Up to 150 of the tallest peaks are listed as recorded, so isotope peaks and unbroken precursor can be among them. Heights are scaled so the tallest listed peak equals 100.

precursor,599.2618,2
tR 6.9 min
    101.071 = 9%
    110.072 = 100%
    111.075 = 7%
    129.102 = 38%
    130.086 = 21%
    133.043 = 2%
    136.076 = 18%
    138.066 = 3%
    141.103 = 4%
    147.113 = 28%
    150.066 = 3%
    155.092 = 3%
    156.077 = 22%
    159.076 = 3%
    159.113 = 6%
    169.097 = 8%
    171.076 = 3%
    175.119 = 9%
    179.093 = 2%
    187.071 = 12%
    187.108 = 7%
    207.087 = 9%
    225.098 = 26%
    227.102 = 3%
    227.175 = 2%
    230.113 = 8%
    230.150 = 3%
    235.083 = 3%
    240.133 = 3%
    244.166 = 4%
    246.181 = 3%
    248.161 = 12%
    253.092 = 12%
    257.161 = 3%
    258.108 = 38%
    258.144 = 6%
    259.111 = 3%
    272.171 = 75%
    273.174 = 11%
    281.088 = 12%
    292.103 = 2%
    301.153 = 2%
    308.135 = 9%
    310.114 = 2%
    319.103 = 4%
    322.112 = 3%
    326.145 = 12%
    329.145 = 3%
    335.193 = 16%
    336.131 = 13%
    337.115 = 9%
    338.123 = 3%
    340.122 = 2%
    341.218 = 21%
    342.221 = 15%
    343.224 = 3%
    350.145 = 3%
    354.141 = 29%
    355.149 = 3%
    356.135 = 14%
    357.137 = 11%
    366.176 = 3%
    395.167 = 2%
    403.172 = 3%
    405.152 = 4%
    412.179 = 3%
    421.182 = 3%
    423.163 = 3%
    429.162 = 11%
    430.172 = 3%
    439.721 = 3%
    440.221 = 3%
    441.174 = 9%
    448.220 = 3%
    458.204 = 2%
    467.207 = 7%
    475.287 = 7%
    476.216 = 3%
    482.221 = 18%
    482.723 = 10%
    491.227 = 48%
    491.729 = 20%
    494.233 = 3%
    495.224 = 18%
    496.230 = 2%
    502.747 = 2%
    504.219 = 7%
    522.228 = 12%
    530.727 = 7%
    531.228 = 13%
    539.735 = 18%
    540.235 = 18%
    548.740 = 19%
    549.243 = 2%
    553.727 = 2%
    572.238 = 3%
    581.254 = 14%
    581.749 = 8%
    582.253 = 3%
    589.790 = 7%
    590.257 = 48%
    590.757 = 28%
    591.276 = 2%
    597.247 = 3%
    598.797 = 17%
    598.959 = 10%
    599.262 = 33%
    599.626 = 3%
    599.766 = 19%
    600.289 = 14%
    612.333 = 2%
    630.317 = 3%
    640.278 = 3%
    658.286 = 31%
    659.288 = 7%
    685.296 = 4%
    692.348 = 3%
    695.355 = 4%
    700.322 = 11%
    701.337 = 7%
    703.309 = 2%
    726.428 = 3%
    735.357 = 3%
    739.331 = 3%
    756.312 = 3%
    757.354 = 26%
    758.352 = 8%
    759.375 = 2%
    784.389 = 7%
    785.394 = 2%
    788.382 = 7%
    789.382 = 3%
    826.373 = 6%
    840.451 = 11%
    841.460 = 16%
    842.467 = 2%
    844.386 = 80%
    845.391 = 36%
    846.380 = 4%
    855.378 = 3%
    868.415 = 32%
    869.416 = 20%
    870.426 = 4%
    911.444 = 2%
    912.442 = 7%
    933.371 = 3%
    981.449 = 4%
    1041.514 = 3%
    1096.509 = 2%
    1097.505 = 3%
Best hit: TN[Deamidated]HSVYC[Carbamidomethyl]STK
Est. probability: 0.99
Mods: deamidation on N2 and carbamidomethylation on C7
Formula: C49H76N14O19S
Precursor error: -3.5 ppm
Matched intensity: 57%
Neutral mass: 1196.509 Da
Residues whose order the peaks leave open: none
Peak assignments: {"110.072": "immonium H", "111.075": "immonium H 13C", "129.102": "y1-H2O", "130.086": "y1-NH3", "133.043": "immonium C(cam)", "136.076": "immonium Y", "147.113": "y1", "159.113": "SV-CO internal", "169.097": "SV-H2O internal", "187.108": "SV internal", "207.087": "HS-H2O internal", "225.098": "HS internal", "230.150": "y2-H2O", "248.161": "y2", "253.092": "N[Deamidated]H internal", "322.112": "N[Deamidated]HS-H2O internal", "326.145": "a3", "335.193": "y3", "336.131": "b3-H2O", "337.115": "b3-NH3", "340.122": "N[Deamidated]HS internal", "354.141": "b3", "423.163": "b4-H2O", "441.174": "b4", "482.221": "y8-H2O²⁺", "482.723": "y8-H2O²⁺ 13C", "491.227": "y8²⁺", "491.729": "y8²⁺ 13C", "495.224": "y4", "496.230": "y4 13C", "522.228": "b5-H2O", "539.735": "y9-H2O²⁺", "540.235": "y9-H2O²⁺ 13C", "548.740": "y9²⁺", "549.243": "y9²⁺ 13C", "590.257": "precursor-H2O²⁺", "590.757": "precursor-H2O²⁺ 13C", "599.262": "precursor²⁺", "599.766": "precursor²⁺ 13C", "640.278": "y5-H2O", "658.286": "y5", "659.288": "y5 13C", "685.296": "b6-H2O", "703.309": "b6", "757.354": "y6", "758.352": "y6 13C", "826.373": "y7-H2O", "844.386": "y7", "845.391": "y7 13C", "981.449": "y8"}

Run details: Species of origin: Homo sapiens. Recorded for this sample: method: Q Exactive, LC-MS/MS. Fragment ions were generated by HCD.